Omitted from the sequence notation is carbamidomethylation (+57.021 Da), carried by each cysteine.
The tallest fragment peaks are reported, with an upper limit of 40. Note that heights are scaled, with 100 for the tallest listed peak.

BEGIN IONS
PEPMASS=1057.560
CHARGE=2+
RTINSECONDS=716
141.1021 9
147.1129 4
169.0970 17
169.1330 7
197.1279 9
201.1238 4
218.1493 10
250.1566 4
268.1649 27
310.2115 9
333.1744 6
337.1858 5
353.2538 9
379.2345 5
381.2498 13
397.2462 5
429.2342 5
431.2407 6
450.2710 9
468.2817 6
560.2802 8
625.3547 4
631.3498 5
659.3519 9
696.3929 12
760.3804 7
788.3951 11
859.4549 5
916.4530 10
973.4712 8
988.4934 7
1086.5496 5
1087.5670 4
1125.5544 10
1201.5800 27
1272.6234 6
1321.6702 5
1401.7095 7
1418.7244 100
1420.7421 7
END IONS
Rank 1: APVLSIDPPVHEVEQGIDAK
Conf.: very strong, 99%
PTMs: none | Chemical formula: C94H152N24O31 | Calculated monoisotopic mass: 2113.1055 Da | Share of listed intensity explained: 78% | Bond coverage: 13 of 19 | Measured neutral mass: 2113.105 Da | Order taken from the database: A1-P2, I6-D7, P9-V10, E14-I17
Identified fragments:
y1+: 147.1129
y2+: 218.1493
y3+: 333.1744
y7+: 760.3804
y8+: 859.4549
y9+: 988.4934
y10+: 1125.5544
y12+: 1321.6702
y13+: 1418.7244
b2+: 169.0970
b3+: 268.1649
b4+: 381.2498
b5+: 468.2817
b7+: 696.3929
y2-NH3+: 201.1238
y4-NH3+: 429.2342
y13-NH3+: 1401.7095
b3-H2O+: 250.1566
b5-H2O+: 450.2710
a2+: 141.1021
a4+: 353.2538
PV-CO internal: 169.1330
PV internal: 197.1279
PVL internal: 310.2115
PVLS internal: 397.2462
PPVH internal: 431.2407
PPVHE internal: 560.2802
PVLSID internal: 625.3547
PPVHEV internal: 659.3519

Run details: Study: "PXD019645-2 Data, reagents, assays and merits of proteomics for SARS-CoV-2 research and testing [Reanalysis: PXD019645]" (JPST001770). Enzyme used for proteolysis: trypsin. The mass spectrometer was Orbitrap Fusion Lumos.